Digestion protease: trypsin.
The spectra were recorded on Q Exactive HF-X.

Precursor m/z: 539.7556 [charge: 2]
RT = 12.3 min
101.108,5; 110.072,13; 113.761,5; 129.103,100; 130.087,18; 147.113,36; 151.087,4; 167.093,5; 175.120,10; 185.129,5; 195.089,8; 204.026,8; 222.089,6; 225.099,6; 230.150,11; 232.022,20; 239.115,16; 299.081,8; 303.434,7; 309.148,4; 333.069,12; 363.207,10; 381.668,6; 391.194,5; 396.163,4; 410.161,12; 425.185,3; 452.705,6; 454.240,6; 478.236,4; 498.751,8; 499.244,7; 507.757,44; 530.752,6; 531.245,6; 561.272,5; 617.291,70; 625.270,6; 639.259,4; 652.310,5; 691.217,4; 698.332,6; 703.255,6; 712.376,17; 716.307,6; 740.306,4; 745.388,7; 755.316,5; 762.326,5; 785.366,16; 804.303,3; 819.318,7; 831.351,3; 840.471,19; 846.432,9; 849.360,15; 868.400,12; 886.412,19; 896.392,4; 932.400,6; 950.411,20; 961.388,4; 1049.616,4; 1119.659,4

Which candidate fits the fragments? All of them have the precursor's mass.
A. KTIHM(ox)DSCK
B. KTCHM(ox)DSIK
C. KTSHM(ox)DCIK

Answer: C
Matches among the b and y ions: 6 for A, 8 for B and 15 for C.

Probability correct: 99%
Fragment ions: y1 +K (147.11), y3 +CI (363.21), y4 +D (478.24), y5 +M(ox) (625.27), y6 +H (762.33), y6^2 (381.67), y7 +S (849.36), y7^2 (425.19), y8 +T (950.41), b2 +KT (230.15), b4 +SH (454.24), b6 +M(ox)D (716.31), b7 +C (819.32), b7^2 (410.16), b8 +I (932.40), y1-H2O (129.10), y1-NH3 (130.09), y5-CH4SO (561.27), y6-CH4SO (698.33), y7-CH4SO (785.37), y7-H2O (831.35), y8-CH4SO (886.41), b6-CH4SO (652.31), b7-CH4SO (755.32), b8-CH4SO (868.40), a1 (101.11), precursor-CH4SO^2 (507.76), precursor-H2O^2 (530.75), precursor-NH3^2 (531.25), immonium H (110.07)